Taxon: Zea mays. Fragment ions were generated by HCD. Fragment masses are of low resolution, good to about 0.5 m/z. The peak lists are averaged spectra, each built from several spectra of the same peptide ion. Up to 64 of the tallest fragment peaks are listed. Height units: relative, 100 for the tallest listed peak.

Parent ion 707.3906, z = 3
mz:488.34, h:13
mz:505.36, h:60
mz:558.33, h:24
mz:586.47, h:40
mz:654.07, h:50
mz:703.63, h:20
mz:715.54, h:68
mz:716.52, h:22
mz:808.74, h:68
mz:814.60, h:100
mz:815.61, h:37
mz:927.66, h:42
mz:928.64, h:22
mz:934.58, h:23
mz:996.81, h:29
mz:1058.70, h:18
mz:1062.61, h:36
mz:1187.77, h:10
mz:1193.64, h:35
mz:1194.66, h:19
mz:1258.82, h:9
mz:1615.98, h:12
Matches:
1) KPAAHPPYAEMIVEAIAALK	0.90
PTMs: none | Elemental formula: C98H158N24O26S | Monoisotopic mass: 2119.1500 Da | Intensity explained: 94% | Bond coverage: 9 of 19 | Stretches of unproven order: P2-H5, P6-Y8, A15-K20
Annotation:
488.34	b5-NH3
505.36	b5
586.47	y6
654.07	b12++
703.63	b13++
715.54	y7
716.52	y7 M+1
808.74	y15++
814.60	y8
815.61	y8 M+1
927.66	y9
928.64	y9 M+1
996.81	y19++
1058.70	y10
1062.61	b10
1187.77	y11
1193.64	b11
1194.66	b11 M+1
1258.82	y12
1615.98	y15